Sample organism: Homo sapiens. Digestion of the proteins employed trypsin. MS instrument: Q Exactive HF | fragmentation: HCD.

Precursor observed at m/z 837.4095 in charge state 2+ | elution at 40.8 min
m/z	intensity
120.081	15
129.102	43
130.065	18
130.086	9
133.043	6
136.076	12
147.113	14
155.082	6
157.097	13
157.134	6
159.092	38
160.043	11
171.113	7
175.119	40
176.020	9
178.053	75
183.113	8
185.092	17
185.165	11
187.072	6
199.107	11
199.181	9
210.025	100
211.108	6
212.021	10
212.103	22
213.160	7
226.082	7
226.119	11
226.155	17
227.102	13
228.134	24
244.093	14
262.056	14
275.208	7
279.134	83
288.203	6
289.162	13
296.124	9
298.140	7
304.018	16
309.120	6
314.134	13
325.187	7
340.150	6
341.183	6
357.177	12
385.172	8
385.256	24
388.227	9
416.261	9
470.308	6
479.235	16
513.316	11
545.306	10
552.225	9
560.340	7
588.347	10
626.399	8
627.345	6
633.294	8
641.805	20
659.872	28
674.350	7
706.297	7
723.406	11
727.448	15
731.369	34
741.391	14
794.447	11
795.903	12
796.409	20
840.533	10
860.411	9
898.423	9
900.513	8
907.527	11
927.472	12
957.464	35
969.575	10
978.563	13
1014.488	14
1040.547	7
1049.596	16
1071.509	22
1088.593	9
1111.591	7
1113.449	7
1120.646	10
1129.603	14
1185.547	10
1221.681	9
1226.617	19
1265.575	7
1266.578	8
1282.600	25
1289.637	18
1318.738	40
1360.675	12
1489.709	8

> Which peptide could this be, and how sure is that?
SPEAC(cam)C(cam)ELTLQPLR [0.90]

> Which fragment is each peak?
133.043 [immonium C(cam)]; 157.097 [a2+]; 175.119 [y1+]; 185.092 [b2+]; 288.203 [y2+]; 296.124 [b3-H2O+]; 314.134 [b3+]; 357.177 [a4+]; 385.172 [b4+]; 385.256 [y3+]; 513.316 [y4+]; 626.399 [y5+]; 727.448 [y6+]; 840.533 [y7+]; 969.575 [y8+]; 1111.591 [y9-H2O+]; 1129.603 [y9+]; 1289.637 [y10+]; 1360.675 [y11+]; 1489.709 [y12+]